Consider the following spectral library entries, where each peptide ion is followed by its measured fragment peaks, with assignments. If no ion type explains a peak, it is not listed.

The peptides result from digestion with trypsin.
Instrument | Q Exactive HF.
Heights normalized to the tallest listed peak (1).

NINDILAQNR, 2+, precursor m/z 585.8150
157.108 ... 0.08 <y1-18>,
158.092 ... 0.18 <y1-17>,
175.119 ... 1.00 <y1>,
200.139 ... 0.50 <a2>,
228.135 ... 0.10 <b2>,
272.135 ... 0.06 <y2-17>,
343.162 ... 0.13 <internal IND>,
488.257 ... 0.13 <y4>,
601.344 ... 0.26 <y5>,
714.423 ... 0.13 <y6>,
829.459 ... 0.08 <y7>,
943.493 ... 0.27 <y8>
Probability: 99%

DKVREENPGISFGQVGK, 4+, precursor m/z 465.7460
120.081 ... 1.00 <imm F>,
129.102 ... 0.95 <y1-18>,
130.086 ... 0.21 <y1-17>,
147.113 ... 0.26 <y1>,
186.124 ... 0.15 <y2-18>,
204.134 ... 0.33 <y2>,
226.119 ... 0.11 <b2-18>,
244.128 ... 0.07 <b2>,
303.203 ... 0.30 <y3>,
333.155 ... 0.08 <internal FGQ>,
414.239 ... 0.08 <y4-17>,
427.705 ... 0.06 <b7-17^2>,
436.214 ... 0.10 <b7^2>,
488.282 ... 0.37 <y5>,
504.741 ... 0.08 <b9-17^2>,
513.255 ... 0.10 <b9^2>,
635.349 ... 0.13 <y6>,
722.382 ... 0.18 <y7>,
757.382 ... 0.06 <b6>,
871.425 ... 0.20 <b7>,
1025.492 ... 0.10 <b9>
Probability: 99%